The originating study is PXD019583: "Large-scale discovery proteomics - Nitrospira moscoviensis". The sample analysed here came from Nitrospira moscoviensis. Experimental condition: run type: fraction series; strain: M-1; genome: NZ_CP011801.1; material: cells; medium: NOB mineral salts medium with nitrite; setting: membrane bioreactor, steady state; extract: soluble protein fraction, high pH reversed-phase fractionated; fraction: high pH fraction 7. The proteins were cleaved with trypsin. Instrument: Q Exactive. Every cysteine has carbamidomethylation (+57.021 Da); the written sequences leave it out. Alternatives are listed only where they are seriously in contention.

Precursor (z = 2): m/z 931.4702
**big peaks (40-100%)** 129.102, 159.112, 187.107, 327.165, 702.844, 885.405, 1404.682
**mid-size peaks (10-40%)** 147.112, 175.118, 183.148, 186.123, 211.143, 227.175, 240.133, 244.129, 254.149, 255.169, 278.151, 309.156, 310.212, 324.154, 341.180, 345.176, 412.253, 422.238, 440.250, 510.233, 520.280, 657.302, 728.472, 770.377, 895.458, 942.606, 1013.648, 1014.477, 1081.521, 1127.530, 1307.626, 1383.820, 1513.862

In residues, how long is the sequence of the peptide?
The peptide is 16 residues long.

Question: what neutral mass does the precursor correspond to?
Mass (neutral) 1860.926 Da, computed as (m/z − 1.00728) × 2.

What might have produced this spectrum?
SVGTLPPEWFIDELMK (99%)

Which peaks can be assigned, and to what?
{"y1": 147.112, "y2": 278.151, "y4": 520.280, "y7": 895.458, "y8": 1081.521, "y10": 1307.626, "y11": 1404.682, "y11++": 702.844, "b2": 187.107, "b3": 244.129, "b4": 345.176, "y1-H2O": 129.102, "b4-H2O": 327.165, "b5-H2O": 440.250, "a2": 159.112, "internal LP-CO": 183.148, "internal LP": 211.143, "internal PPE": 324.154, "internal PPEW": 510.233, "internal PPEWF": 657.302}

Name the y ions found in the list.
y1, y2, y4, y7, y8, y10 and y11.

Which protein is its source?
Uncharacterized protein (NITMOv2_3123, A0A0K2GFZ0), residues 70 to 85.

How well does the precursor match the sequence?
Using the theoretical m/z of 931.4739, one obtains an error of -3.9 ppm.

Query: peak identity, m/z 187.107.
Ion b2 is the peak at m/z 187.107: the first 2 residues (SV), charge 1+.